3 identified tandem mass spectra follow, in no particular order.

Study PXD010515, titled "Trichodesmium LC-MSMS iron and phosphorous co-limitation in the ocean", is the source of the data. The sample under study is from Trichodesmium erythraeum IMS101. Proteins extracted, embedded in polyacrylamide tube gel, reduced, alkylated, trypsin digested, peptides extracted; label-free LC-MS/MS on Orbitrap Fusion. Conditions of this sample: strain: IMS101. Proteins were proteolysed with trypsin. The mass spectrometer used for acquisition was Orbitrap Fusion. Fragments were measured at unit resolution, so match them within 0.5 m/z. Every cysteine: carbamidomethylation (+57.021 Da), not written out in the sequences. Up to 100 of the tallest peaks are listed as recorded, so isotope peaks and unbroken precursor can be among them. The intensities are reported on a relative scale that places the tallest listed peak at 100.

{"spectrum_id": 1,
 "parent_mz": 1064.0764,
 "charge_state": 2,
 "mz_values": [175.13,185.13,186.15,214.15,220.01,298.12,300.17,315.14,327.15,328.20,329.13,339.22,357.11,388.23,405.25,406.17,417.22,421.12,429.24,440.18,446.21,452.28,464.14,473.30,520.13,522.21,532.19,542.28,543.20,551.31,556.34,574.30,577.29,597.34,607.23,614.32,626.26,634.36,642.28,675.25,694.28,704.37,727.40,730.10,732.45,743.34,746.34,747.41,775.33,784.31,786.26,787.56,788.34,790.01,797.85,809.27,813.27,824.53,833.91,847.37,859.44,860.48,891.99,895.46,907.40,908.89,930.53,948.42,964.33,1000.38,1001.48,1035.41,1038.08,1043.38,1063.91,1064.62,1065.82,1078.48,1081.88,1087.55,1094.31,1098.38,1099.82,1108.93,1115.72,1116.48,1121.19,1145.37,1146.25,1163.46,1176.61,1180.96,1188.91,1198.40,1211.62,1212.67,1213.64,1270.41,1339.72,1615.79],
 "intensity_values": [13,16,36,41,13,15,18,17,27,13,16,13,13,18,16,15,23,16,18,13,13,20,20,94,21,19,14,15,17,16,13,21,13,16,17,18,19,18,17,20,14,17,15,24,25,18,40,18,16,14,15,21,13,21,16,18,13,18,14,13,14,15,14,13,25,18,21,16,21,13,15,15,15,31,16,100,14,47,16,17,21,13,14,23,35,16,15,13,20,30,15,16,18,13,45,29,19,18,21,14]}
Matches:
- NVIGQEFQPIAAIATTPTGAK	99%
Modified residues: none | Theoretical neutral mass: 2126.1372 Da | Explained intensity: 23% | Cleavages seen: 12 of 20 | Protein's organism: Trichodesmium erythraeum
Marked peaks:
- 473.30: y(5)
- 574.30: y(6) +T
- 675.25: y(7) +T
- 746.34: y(8) +A
- 859.44: y(9) +I
- 930.53: y(10) +A
- 1001.48: y(11) +A
- 1211.62: y(13) +PI
- 1339.72: y(14) +Q
- 1615.79: y(16) +EF
- 214.15: b(2) +NV
- 327.15: b(3) +I
- 788.34: b(7)
- 186.15: a(2)
- 747.41: y(8)+i
- 1212.67: y(13)+i

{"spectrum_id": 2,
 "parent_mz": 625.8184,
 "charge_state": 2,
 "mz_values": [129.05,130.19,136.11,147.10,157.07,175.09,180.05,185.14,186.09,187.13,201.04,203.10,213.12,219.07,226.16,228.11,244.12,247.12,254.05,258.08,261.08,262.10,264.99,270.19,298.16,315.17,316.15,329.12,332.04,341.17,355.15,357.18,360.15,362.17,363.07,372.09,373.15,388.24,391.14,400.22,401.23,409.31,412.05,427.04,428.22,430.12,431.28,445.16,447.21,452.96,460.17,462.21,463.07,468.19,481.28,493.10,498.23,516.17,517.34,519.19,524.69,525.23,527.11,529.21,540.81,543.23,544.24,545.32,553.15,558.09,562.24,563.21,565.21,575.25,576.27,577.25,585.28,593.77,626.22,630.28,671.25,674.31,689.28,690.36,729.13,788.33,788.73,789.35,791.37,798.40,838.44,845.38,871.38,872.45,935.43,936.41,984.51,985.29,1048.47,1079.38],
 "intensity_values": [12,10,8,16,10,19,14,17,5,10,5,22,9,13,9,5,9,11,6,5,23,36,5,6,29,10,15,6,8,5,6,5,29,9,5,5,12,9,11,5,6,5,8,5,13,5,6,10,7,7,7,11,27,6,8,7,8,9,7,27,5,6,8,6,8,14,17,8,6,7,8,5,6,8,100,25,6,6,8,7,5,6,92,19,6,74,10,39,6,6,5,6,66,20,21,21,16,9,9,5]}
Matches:
- TTIM(+15.99)VIGGAEDK	99%
Modified residues: oxidation on M4 | Theoretical neutral mass: 1249.6224 Da | Explained intensity: 50% | Cleavages seen: 11 of 11 | Protein's organism: Trichodesmium erythraeum
Marked peaks:
- 147.10: y(1) +K
- 262.10: y(2) +D
- 391.14: y(3) +E
- 462.21: y(4) +A
- 519.19: y(5) +G
- 576.27: y(6) +G
- 689.28: y(7) +I
- 788.33: y(8) +V
- 935.43: y(9) +M(+15.99)
- 468.19: y(9)(2+)
- 1048.47: y(10) +I
- 524.69: y(10)(2+)
- 575.25: y(11)(2+) +T
- 203.10: b(2) +TT
- 316.15: b(3) +I
- 463.07: b(4) +M(+15.99)
- 562.24: b(5) +V
- 129.05: y(1)-H2O
- 244.12: y(2)-H2O
- 373.15: y(3)-H2O
- 671.25: y(7)-H2O
- 185.14: b(2)-H2O
- 298.16: b(3)-H2O
- 544.24: b(5)-H2O
- 175.09: a(2)
- 445.16: b(4)-H2O or y(4)-NH3
- 545.32: b(5)-H2O+i
- 577.25: y(6)+i
- 690.36: y(7)+i

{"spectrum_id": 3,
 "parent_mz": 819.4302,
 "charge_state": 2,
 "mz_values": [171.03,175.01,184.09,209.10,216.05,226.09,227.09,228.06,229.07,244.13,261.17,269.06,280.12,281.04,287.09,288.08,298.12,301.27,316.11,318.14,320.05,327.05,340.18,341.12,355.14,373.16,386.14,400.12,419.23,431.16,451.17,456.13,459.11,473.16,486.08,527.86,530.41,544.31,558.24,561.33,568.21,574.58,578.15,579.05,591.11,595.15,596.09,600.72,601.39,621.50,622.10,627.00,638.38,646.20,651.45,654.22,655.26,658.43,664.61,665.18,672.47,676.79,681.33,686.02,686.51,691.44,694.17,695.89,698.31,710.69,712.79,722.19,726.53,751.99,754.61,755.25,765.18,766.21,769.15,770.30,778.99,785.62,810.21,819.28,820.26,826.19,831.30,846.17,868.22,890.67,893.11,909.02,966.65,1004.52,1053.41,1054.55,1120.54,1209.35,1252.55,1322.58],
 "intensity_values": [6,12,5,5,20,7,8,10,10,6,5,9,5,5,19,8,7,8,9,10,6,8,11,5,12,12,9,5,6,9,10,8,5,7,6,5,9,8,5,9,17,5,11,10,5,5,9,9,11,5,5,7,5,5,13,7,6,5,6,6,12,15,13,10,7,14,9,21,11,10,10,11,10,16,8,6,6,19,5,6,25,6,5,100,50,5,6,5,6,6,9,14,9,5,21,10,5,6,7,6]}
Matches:
- NTAVAQPQNLDLPEK	95%
Modified residues: none | Theoretical neutral mass: 1636.8420 Da | Explained intensity: 14% | Cleavages seen: 6 of 14 | Protein's organism: Trichodesmium erythraeum
Marked peaks:
- 373.16: y(3) +PEK
- 601.39: y(5) +DL
- 1053.41: y(9)
- 1252.55: y(11) +AQ
- 627.00: y(11)(2+)
- 216.05: b(2) +NT
- 287.09: b(3) +A
- 386.14: b(4) +V
- 269.06: b(3)-H2O
- 568.21: b(6)-NH3
- 1054.55: y(9)+i